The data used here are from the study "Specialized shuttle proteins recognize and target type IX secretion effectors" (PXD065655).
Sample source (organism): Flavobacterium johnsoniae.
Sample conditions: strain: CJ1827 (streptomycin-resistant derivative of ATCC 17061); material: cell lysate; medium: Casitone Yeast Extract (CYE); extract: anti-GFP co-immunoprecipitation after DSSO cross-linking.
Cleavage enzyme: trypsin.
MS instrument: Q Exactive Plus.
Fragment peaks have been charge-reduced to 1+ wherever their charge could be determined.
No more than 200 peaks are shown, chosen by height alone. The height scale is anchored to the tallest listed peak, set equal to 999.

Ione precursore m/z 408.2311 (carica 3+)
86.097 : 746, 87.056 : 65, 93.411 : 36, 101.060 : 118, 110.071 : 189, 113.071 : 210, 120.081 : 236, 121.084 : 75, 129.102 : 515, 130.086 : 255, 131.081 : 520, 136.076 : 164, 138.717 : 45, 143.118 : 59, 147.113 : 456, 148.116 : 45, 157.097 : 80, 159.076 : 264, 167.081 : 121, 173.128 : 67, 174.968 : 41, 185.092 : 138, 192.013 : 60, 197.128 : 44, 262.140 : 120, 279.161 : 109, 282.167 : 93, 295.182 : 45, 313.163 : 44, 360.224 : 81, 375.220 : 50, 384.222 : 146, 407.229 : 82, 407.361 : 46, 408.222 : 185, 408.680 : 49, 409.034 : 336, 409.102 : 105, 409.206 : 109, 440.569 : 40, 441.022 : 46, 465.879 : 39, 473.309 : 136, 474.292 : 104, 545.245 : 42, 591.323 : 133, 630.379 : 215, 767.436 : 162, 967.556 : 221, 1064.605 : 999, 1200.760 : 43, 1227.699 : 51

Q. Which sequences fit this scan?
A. ASPSLHGVVLDK, firm

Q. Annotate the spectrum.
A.
* 86.097 = imm L/I
* 110.071 = imm H
* 129.102 = y1-18
* 130.086 = y1-17
* 131.081 = a2
* 147.113 = y1
* 148.116 = y1+i
* 157.097 = int GV
* 159.076 = b2
* 167.081 = int SP-18
* 185.092 = int SP
* 262.140 = y2
* 375.220 = y3
* 384.222 = y7^2
* 474.292 = y4
* 591.323 = int PSLHGV
* 630.379 = y6
* 767.436 = y7
* 967.556 = y9
* 1064.605 = y10

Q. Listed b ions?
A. b2.

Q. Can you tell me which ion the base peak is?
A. The peak at m/z 1064.605 is the ion y10, which here means the last 10 residues (PSLHGVVLDK), charge 1+.